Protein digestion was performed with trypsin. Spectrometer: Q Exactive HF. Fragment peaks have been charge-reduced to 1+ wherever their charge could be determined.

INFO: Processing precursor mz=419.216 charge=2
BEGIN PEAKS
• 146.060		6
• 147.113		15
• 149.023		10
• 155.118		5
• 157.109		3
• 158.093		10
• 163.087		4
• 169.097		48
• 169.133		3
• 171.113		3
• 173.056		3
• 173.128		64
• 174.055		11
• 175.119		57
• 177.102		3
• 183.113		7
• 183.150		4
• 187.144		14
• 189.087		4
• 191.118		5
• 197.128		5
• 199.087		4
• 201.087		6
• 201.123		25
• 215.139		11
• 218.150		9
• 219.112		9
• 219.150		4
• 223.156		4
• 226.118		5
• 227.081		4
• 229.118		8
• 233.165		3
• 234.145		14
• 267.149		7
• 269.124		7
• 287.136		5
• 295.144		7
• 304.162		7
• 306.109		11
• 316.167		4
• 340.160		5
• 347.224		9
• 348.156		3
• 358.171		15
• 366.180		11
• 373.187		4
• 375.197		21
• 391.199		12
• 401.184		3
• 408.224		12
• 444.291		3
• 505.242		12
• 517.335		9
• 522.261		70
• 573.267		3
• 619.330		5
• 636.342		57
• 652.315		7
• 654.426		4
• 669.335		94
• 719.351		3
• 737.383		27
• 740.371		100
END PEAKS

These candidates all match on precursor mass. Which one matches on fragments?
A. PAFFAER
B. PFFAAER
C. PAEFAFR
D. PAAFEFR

A - PAFFAER. Tally of matched b and y ions: 8 for A, 4 for B, 4 for C and 4 for D.

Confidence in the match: near certain
Fragment assignments:
| m/z | ion |
|---|---|
| 175.119 | y1 |
| 304.162 | y2 |
| 375.197 | y3 |
| 522.261 | y4 |
| 669.335 | y5 |
| 740.371 | y6 |
| 169.097 | b2 |
| 316.167 | b3 |
| 157.109 | y1-H2O |
| 158.093 | y1-NH3 |
| 287.136 | y2-NH3 |
| 358.171 | y3-NH3 |
| 505.242 | y4-NH3 |
| 652.315 | y5-NH3 |
| 191.118 | int. AF-CO |
| 201.087 | int. AE |
| 219.112 | int. AF |
| 267.149 | int. FF-CO |
| 295.144 | int. FF |
| 348.156 | int. FAE |
| 366.180 | int. AFF |